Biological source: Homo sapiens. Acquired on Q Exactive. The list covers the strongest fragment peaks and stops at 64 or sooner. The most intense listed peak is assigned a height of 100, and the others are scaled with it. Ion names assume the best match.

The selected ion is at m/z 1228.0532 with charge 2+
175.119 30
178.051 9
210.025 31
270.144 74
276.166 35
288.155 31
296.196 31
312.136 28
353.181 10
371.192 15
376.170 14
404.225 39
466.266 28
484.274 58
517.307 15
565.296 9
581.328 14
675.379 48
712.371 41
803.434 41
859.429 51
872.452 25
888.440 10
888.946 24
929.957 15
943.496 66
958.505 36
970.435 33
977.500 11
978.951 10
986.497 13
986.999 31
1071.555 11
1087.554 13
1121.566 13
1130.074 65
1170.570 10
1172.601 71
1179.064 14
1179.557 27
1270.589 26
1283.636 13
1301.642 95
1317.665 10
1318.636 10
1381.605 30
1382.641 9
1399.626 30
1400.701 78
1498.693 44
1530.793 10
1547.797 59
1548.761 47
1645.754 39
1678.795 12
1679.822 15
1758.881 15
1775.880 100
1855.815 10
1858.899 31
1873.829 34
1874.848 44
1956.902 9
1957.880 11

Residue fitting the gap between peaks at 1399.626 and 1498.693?
A gap of 99.067 fits valine (V), residue mass 99.068.

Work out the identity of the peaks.
175.12 [y1], 270.14 [b3-18], 276.17 [y2], 288.16 [b3], 376.17 [internal PMF], 404.23 [y3], 484.27 [b5-98], 517.31 [y4], 581.33 [b6-98], 675.38 [y6], 712.37 [b7-98], 803.43 [y7], 859.43 [b8-98], 872.45 [y8-98], 888.44 [y16-98^2], 943.50 [y9-98], 958.51 [b9-98], 970.44 [y8], 978.95 [y17-98^2], 1071.56 [y10-98], 1087.55 [b10-98], 1172.60 [y11-98], 1179.06 [prec-98^2], 1179.56 [prec-98^2 13C], 1270.59 [y11], 1301.64 [y12-98], 1381.61 [y12-18], 1399.63 [y12], 1400.70 [y13-98], 1498.69 [y13], 1547.80 [y14-98], 1645.75 [y14], 1775.88 [y16-98], 1873.83 [y16], 1874.85 [y16 13C], 1956.90 [y17-98], 1957.88 [y17-98 13C]

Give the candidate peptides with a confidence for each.
STVLT[Phospho]PMFVETQAS[Phospho]QGTLQTR
Certainty: 0.95

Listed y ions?
y1, y2, y3, y4, y6, y7, y8, y11, y12, y13, y14 and y16.

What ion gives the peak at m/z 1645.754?
Identity of m/z 1645.754: y14 - the last 14 residues (FVETQASQGTLQTR), charge 1+.

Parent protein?
DNA-dependent protein kinase catalytic subunit (PRKDC, P78527), residues 2599 to 2619.

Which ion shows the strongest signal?
Assignment for m/z 1775.880: y16-98, i.e. the last 16 residues (PMFVETQASQGTLQTR), charge 1+ after loss of phosphoric acid.